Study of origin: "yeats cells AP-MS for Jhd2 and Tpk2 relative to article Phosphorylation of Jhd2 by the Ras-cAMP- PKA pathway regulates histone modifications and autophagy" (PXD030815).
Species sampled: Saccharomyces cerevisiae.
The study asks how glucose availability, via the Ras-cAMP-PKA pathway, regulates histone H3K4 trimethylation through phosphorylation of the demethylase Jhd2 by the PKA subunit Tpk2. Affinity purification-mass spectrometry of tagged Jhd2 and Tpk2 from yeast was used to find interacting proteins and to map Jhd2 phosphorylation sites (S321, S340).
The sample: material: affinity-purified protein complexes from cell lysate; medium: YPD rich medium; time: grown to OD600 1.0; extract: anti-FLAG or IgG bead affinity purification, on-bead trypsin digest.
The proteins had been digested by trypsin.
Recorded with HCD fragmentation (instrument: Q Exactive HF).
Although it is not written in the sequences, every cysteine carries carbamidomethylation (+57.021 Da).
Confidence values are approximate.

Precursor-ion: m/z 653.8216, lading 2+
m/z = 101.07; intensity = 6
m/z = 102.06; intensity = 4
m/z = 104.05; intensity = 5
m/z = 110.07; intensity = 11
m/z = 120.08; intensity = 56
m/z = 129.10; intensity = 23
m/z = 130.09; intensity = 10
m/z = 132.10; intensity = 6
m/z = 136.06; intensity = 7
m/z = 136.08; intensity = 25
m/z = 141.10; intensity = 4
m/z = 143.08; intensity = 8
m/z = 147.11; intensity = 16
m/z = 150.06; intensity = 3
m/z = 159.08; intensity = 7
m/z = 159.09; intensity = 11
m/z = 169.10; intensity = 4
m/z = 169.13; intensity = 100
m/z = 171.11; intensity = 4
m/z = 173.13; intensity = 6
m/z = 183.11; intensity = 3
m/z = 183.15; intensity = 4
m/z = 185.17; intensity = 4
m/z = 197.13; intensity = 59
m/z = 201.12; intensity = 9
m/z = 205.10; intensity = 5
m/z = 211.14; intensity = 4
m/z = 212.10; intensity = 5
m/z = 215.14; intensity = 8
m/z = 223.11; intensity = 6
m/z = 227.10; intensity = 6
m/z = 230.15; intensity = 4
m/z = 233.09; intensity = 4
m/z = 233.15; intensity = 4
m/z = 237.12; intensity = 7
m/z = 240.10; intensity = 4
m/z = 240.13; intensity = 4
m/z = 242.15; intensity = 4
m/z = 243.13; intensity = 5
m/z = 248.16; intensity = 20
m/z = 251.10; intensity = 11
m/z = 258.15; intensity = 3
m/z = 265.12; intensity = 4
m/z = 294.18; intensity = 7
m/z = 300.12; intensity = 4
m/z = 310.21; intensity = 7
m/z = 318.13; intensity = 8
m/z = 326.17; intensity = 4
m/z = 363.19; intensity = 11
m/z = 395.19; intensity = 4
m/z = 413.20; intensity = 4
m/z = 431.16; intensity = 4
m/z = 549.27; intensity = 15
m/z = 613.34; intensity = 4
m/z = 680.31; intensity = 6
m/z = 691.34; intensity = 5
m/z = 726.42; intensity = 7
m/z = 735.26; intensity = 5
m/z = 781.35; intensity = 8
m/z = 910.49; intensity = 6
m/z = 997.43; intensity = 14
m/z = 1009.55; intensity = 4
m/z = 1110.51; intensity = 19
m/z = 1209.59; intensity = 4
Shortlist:
1) PVLSETMWDTK | 99%
PTMs: none
Theoretical neutral mass: 1305.6275 Da
Share of listed intensity explained: 57%
Bond coverage: 9 of 10
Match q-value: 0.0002
From protein: Elongation factor 3A (YEF3, P16521)
Location: 173-183
Observed mass: 1305.629 Da
Assigned peaks:
m/z = 101.07; intensity = 6; ion = n/a
m/z = 102.06; intensity = 4; ion = imm E
m/z = 104.05; intensity = 5; ion = imm M
m/z = 110.07; intensity = 11; ion = n/a
m/z = 120.08; intensity = 56; ion = n/a
m/z = 129.10; intensity = 23; ion = y1-H2O
m/z = 130.09; intensity = 10; ion = y1-NH3
m/z = 132.10; intensity = 6; ion = n/a
m/z = 136.06; intensity = 7; ion = n/a
m/z = 136.08; intensity = 25; ion = n/a
m/z = 141.10; intensity = 4; ion = n/a
m/z = 143.08; intensity = 8; ion = n/a
m/z = 147.11; intensity = 16; ion = y1
m/z = 150.06; intensity = 3; ion = n/a
m/z = 159.08; intensity = 7; ion = n/a
m/z = 159.09; intensity = 11; ion = imm W
m/z = 169.10; intensity = 4; ion = n/a
m/z = 169.13; intensity = 100; ion = a2
m/z = 171.11; intensity = 4; ion = n/a
m/z = 173.13; intensity = 6; ion = internal-LS-CO
m/z = 183.11; intensity = 3; ion = internal-LS-H2O
m/z = 183.15; intensity = 4; ion = n/a
m/z = 185.17; intensity = 4; ion = n/a
m/z = 197.13; intensity = 59; ion = b2
m/z = 201.12; intensity = 9; ion = internal-LS
m/z = 205.10; intensity = 5; ion = internal-TM-CO
m/z = 211.14; intensity = 4; ion = n/a
m/z = 212.10; intensity = 5; ion = n/a
m/z = 215.14; intensity = 8; ion = n/a
m/z = 223.11; intensity = 6; ion = n/a
m/z = 227.10; intensity = 6; ion = n/a
m/z = 230.15; intensity = 4; ion = y2-H2O
m/z = 233.09; intensity = 4; ion = internal-TM
m/z = 233.15; intensity = 4; ion = n/a
m/z = 237.12; intensity = 7; ion = n/a
m/z = 240.10; intensity = 4; ion = n/a
m/z = 240.13; intensity = 4; ion = n/a
m/z = 242.15; intensity = 4; ion = n/a
m/z = 243.13; intensity = 5; ion = n/a
m/z = 248.16; intensity = 20; ion = y2
m/z = 251.10; intensity = 11; ion = n/a
m/z = 258.15; intensity = 3; ion = n/a
m/z = 265.12; intensity = 4; ion = n/a
m/z = 294.18; intensity = 7; ion = n/a
m/z = 300.12; intensity = 4; ion = n/a
m/z = 310.21; intensity = 7; ion = b3
m/z = 318.13; intensity = 8; ion = internal-MW
m/z = 326.17; intensity = 4; ion = n/a
m/z = 363.19; intensity = 11; ion = y3
m/z = 395.19; intensity = 4; ion = n/a
m/z = 413.20; intensity = 4; ion = n/a
m/z = 431.16; intensity = 4; ion = n/a
m/z = 549.27; intensity = 15; ion = y4
m/z = 613.34; intensity = 4; ion = n/a
m/z = 680.31; intensity = 6; ion = y5
m/z = 691.34; intensity = 5; ion = n/a
m/z = 726.42; intensity = 7; ion = n/a
m/z = 735.26; intensity = 5; ion = n/a
m/z = 781.35; intensity = 8; ion = y6
m/z = 910.49; intensity = 6; ion = n/a
m/z = 997.43; intensity = 14; ion = y8
m/z = 1009.55; intensity = 4; ion = n/a
m/z = 1110.51; intensity = 19; ion = y9
m/z = 1209.59; intensity = 4; ion = y10